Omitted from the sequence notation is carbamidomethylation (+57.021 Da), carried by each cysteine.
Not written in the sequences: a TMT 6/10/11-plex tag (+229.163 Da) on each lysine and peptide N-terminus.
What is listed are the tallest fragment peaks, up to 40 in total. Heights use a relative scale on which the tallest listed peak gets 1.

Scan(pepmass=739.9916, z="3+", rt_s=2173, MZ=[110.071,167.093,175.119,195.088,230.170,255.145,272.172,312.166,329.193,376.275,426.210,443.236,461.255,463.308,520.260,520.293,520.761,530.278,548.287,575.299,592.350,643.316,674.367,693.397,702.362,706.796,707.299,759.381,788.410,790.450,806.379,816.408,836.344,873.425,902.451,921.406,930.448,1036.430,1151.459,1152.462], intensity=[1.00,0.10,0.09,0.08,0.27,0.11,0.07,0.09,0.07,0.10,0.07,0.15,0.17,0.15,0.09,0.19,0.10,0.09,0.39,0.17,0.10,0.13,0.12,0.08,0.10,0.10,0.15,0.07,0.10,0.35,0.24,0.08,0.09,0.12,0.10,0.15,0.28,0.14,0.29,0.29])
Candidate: SGSSPGGGGGHDDDYAENGPR
Confidence: confident, 99%
PTMs: only the fixed ones
Monoisotopic mass: 2216.9522 Da
Precursor error: +0.4 ppm
Cleavages seen: 16 of 20
Species: Drosophila melanogaster
Residues whose order the peaks leave open: S1-S3, P5-G6, A16-E17
Interpreted peaks:
175.119 y1
272.172 y2
329.193 y3
443.236 y4
643.316 y6
806.379 y7
921.406 y8
1036.430 y9
1151.459 y10
461.255 b3
548.287 b4
702.362 b6
759.381 b7
816.408 b8
873.425 b9
930.448 b10
706.796 b14²⁺
255.145 y2-NH3
312.166 y3-NH3
426.210 y4-NH3
530.278 b4-H2O
520.293 a4
674.367 a6
788.410 a8
902.451 a10
167.093 internal GH-CO
195.088 internal GH
110.071 imm. H
230.170 intact tag
707.299 b14²⁺ isotope
1152.462 y10 isotope

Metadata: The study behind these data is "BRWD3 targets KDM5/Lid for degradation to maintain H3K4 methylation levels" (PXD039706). Taxon: Drosophila melanogaster. Sample conditions: material: embryos; time: 18-24 h after egg laying; extract: anti-HA immunoprecipitation; mixed conditions: BRWD3-HA IP and Oregon-R control IP, 3 replicates each. Protease for the digest: trypsin. Spectra were recorded on Orbitrap Fusion using HCD fragmentation.